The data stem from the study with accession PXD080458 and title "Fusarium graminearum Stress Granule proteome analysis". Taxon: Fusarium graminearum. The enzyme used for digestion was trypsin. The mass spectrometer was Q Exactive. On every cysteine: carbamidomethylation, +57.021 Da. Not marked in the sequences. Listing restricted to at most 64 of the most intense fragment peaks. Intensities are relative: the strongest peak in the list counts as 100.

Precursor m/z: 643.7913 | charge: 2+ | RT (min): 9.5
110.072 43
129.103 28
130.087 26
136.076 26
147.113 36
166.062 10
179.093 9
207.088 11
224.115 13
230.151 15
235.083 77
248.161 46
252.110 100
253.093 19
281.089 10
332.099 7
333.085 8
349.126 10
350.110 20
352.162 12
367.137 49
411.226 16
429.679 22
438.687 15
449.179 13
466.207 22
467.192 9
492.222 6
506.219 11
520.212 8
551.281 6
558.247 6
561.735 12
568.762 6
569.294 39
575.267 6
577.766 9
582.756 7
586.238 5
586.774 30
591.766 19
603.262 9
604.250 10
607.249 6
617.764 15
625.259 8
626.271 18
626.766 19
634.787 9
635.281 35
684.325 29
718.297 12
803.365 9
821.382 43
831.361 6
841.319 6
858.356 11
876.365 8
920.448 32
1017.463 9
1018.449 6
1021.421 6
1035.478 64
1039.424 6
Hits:
* NHDVHDGTYTK [high]
Theoretical neutral mass: 1285.5687 Da; Bond coverage: 9 of 10; Organism: Gibberella zeae; Measured neutral mass: 1285.568 Da
Fragment ions: 110.072: imm. H; 129.103: y1-H2O; 130.087: y1-NH3; 136.076: imm. Y; 147.113: y1; 224.115: a2; 230.151: y2-H2O; 235.083: b2-NH3; 248.161: y2; 252.110: b2; 253.093: int. HD; 349.126: b3-H2O; 350.110: b3-NH3; 352.162: int. HDV; 367.137: b3; 411.226: y3; 429.679: b8-H2O++; 438.687: b8++; 449.179: b4-NH3; 466.207: b4; 467.192: int. DVHD; 520.212: b9++; 551.281: y5-H2O; 561.735: b10-H2O++; 569.294: y5; 575.267: a5; 577.766: y10-H2O++; 586.238: b5-NH3; 586.774: y10++; 603.262: b5; 634.787: parent-H2O++; 635.281: parent-NH3++; 684.325: y6; 718.297: b6; 803.365: y7-H2O; 821.382: y7; 858.356: b8-H2O; 876.365: b8; 920.448: y8; 1017.463: y9-H2O; 1018.449: y9-NH3; 1021.421: b9-H2O; 1035.478: y9; 1039.424: b9